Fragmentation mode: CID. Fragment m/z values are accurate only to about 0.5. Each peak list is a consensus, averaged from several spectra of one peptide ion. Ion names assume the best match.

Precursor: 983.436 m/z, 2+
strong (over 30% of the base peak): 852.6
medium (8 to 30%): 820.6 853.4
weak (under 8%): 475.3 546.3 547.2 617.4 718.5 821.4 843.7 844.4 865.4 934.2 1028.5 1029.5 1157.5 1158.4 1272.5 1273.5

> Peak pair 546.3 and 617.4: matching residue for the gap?
The residue matching the gap of 71.1 is alanine (A), residue mass 71.0.

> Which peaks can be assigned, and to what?
475.3 (y4), 546.3 (y5), 617.4 (y6), 865.4 (y8), 1028.5 (y9), 1157.5 (y10), 1272.5 (y11), 852.6 (y15²⁺), 934.2 (y16²⁺), 1029.5 (y9 iso1), 1158.4 (y10 iso1), 1273.5 (y11 iso1)

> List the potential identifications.
VYPGNYDEYM[Oxidation]TAATQAR, probability 0.99

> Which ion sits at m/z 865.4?
The ion observed at m/z 865.4 is y8. It represents the last 8 residues (MTAATQAR), charge 1+.

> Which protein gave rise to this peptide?
Probable ATP-binding protein YbiT (ybiT, P0A9U3), residues 232 to 248.

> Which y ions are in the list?
y4, y5, y6, y8, y9, y10, y11, y15 and y16.